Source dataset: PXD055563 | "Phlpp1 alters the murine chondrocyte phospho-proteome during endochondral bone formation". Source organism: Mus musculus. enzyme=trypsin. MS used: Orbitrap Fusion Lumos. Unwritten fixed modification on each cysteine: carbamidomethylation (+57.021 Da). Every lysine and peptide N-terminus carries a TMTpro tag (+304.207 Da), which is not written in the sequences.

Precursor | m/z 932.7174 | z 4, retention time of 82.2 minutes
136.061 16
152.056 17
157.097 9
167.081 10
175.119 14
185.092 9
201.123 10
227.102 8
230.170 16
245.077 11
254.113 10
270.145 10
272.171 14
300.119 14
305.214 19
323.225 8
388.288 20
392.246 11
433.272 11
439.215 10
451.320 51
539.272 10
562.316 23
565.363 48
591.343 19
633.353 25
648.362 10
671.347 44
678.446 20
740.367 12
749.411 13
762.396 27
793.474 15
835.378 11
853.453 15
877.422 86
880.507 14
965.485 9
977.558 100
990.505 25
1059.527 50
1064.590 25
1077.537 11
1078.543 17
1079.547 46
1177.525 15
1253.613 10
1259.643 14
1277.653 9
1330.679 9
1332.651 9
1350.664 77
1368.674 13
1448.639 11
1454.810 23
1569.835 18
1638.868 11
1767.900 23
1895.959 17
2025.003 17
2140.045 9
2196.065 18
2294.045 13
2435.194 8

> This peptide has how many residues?
27 amino acid residues.

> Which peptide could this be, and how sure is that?
1. SAQGTESGKDS(ph)EQENGLGSLSPSDLNK, probability 90%
2. SAQGTESGKDSEQENGLGS(ph)LSPSDLNK, probability 5%

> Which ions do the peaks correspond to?
- y1+, 451.320
- y2+, 565.363
- y3+, 678.446
- y4+, 793.474
- y5+, 880.507
- y6+, 977.558
- y7+, 1064.590
- b1+, 392.246
- b3+, 591.343
- b4+, 648.362
- b5+, 749.411
- b7+, 965.485
- b9+, 1454.810
- b10+, 1569.835
- b16+, 2294.045
- b11-H3PO4+, 1638.868
- b12-H3PO4+, 1767.900
- b13-H3PO4+, 1895.959
- b14-H3PO4+, 2025.003
- b16-H3PO4+, 2196.065
- PSD internal, 300.119
- tag ion, 305.214

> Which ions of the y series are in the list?
y1, y2, y3, y4, y5, y6 and y7.

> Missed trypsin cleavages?
It contains 1, located after K9.

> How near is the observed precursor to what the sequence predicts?
m/z (calc) = 932.7175; error = -0.1 ppm.